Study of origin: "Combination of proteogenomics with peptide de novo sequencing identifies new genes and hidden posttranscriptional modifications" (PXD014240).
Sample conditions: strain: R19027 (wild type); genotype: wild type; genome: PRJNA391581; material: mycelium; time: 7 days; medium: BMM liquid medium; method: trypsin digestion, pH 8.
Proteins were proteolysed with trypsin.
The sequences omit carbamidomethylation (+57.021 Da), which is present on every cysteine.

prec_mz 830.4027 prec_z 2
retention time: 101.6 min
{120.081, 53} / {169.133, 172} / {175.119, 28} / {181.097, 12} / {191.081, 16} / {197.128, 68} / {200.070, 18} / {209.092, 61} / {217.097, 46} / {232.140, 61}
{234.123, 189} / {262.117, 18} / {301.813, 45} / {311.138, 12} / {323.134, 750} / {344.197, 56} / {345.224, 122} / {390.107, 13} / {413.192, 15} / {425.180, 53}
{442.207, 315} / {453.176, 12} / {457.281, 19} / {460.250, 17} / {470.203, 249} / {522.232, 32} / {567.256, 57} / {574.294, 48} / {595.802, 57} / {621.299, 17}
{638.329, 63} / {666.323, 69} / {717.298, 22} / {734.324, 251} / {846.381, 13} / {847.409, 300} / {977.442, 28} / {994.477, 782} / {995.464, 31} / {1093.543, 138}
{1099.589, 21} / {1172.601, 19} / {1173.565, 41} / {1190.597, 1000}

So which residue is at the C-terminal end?
Residue: arginine (R).

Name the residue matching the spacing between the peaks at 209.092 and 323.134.
The separation is 114.042, consistent with asparagine (N) at residue mass 114.043.

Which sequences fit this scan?
(pyro)-QPNFPVFLCNDLGR
Reliability: secure, 99%

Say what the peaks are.
mz,ion
1190.597,y10
994.477,y8
323.134,b3
442.207,a4
847.409,y7
734.324,y6
470.203,b4
234.123,internal-NF-CO
169.133,internal-PV-CO
1093.543,y9
345.224,y3
666.323,b6
197.128,internal-PV
638.329,a6
232.140,y2
209.092,b2
567.256,b5
595.802,y10++
344.197,internal-FPV
120.081,Imm-F
574.294,y5
1173.565,y10-NH3
175.119,y1
977.442,y8-NH3
717.298,y6-NH3
457.281,internal-PVFL
262.117,internal-NF
460.250,y4
191.081,b2-H2O
390.107,internal-CND
453.176,b4-NH3
181.097,a2

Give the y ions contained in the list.
y1, y2, y3, y4, y5, y6, y7, y8, y9 and y10.